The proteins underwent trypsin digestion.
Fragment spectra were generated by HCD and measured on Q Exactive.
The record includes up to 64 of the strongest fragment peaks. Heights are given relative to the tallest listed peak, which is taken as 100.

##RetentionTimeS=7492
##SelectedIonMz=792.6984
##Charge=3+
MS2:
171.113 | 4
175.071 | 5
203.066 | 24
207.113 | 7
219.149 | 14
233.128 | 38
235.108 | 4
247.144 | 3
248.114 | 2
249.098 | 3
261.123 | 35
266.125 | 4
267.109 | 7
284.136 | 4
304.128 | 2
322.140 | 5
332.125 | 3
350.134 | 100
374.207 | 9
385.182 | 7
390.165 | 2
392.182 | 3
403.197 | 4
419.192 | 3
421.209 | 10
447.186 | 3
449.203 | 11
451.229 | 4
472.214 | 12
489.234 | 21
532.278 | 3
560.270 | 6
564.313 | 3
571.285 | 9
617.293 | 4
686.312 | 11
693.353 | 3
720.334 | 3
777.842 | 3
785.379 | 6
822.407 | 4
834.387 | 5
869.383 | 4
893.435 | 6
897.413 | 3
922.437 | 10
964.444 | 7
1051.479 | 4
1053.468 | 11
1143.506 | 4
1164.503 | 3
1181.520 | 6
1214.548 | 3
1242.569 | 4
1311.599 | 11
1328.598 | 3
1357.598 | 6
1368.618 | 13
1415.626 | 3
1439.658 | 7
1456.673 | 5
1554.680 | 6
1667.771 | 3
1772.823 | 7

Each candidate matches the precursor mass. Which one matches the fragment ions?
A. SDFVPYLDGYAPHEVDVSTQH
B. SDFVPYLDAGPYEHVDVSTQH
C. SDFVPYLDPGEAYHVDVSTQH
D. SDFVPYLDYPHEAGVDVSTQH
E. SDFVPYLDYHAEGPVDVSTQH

Result: B, SDFVPYLDAGPYEHVDVSTQH. Ion matches (b and y): 18 for A, 22 for B, 18 for C, 17 for D and 17 for E.

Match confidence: very strong, 99%
Annotation:
175.071 → a2
203.066 → b2
219.149 → internal FV-CO
233.128 → internal PY-CO
247.144 → internal FV
261.123 → internal PY
266.125 → y2-H2O
267.109 → y2-NH3
284.136 → y2
322.140 → a3
332.125 → b3-H2O
350.134 → b3
374.207 → internal PYL
385.182 → y3
390.165 → internal PYE
392.182 → internal YLD
421.209 → a4
447.186 → internal GPYE
449.203 → b4
472.214 → y4
489.234 → internal PYLD
560.270 → internal PYLDA
571.285 → y5
617.293 → internal PYLDAG
686.312 → y6
720.334 → y13²⁺
777.842 → y14²⁺
785.379 → y7
822.407 → b7
834.387 → y15²⁺
922.437 → y8
964.444 → y17²⁺
1051.479 → y9
1214.548 → y10
1311.599 → y11
1368.618 → y12
1439.658 → y13
1554.680 → y14
1667.771 → y15
Apparently also in the isolation window: VASFQC[Carbamidomethyl]AEEIFER/2 at m/z 793.37, with b2 171.113, y3 451.229, y4 564.313, y5 693.353, y7 893.435, y8 1053.468, y9 1181.520, y10 1328.598, y11 1415.626